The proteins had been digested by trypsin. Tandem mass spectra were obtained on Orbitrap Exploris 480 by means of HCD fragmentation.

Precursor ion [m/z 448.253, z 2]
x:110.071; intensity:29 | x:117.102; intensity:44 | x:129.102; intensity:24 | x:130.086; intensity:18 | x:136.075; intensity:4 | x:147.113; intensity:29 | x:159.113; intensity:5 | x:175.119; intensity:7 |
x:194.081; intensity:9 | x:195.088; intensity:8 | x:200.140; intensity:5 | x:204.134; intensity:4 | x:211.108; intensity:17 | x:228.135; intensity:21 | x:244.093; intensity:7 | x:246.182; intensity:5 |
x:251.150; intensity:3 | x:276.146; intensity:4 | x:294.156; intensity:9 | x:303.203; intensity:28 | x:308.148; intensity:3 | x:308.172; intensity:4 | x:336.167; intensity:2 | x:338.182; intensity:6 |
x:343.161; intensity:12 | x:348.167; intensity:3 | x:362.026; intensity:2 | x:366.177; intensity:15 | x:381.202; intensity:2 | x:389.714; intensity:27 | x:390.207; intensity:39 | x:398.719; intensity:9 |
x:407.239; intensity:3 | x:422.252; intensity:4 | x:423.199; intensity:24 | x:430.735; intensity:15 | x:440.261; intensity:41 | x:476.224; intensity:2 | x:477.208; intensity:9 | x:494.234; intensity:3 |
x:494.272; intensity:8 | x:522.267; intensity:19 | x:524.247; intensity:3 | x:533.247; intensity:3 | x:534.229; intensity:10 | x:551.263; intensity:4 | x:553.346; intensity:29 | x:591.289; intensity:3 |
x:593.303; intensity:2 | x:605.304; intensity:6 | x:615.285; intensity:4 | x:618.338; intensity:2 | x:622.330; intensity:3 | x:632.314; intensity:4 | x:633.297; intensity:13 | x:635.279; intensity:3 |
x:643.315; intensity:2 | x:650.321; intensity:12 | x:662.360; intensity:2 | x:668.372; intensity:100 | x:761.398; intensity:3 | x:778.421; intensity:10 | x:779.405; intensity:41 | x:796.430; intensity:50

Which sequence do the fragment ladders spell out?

The precursor at m/z 448.253, charge 2+, has a neutral mass of 894.491 Da.

Here is the y series, read from the C-terminus and starting from water plus a proton (19.018):
y1 147.113: +128.095 = K
y2 246.182: +99.069 = V
y3 303.203: +57.021 = G
y4 440.261: +137.058 = H
y5 553.346: +113.085 = L/I
y6 668.372: +115.026 = D
y7 796.430: +128.058 = Q
Intact peptide (MH+) less the final y ion: 99.07 = V

Series: b; read from: N-terminus; start: a proton (1.007):
b2 228.135: +227.128 = a gap consistent with A + R, or L/I + N, or Q + V
b3 343.161: +115.026 = D
b5 593.303: +250.142 = a gap consistent with H + L/I
b6 650.321: +57.018 = G
The whole peptide (MH+ - H2O) lies 227.17 above the last b ion, matching a gap consistent with K + V

VQDIHGVK matches; calculated mass 894.492 Da. Caveat: nothing in these steps tells L from I.

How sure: secure
Matched peaks: 147.113 -> y1 +K, 246.182 -> y2 +V, 303.203 -> y3 +G, 440.261 -> y4 +H, 553.346 -> y5 +I, 668.372 -> y6 +D, 796.430 -> y7 +Q, 398.719 -> y7++, 228.135 -> b2 +VQ, 343.161 -> b3 +D, 593.303 -> b5 +IH, 650.321 -> b6 +G, 129.102 -> y1-H2O, 130.086 -> y1-NH3, 422.252 -> y4-H2O, 778.421 -> y7-H2O, 779.405 -> y7-NH3, 389.714 -> y7-H2O++, 390.207 -> y7-NH3++, 211.108 -> b2-NH3, 632.314 -> b6-H2O, 633.297 -> b6-NH3, 200.140 -> a2, 622.330 -> a6, 195.088 -> int HG, 244.093 -> int QD, 251.150 -> int IH, 294.156 -> int HGV, 308.172 -> int IHG, 366.177 -> int DIH, 407.239 -> int IHGV, 423.199 -> int DIHG, 494.234 -> int QDIH, 110.071 -> imm(H)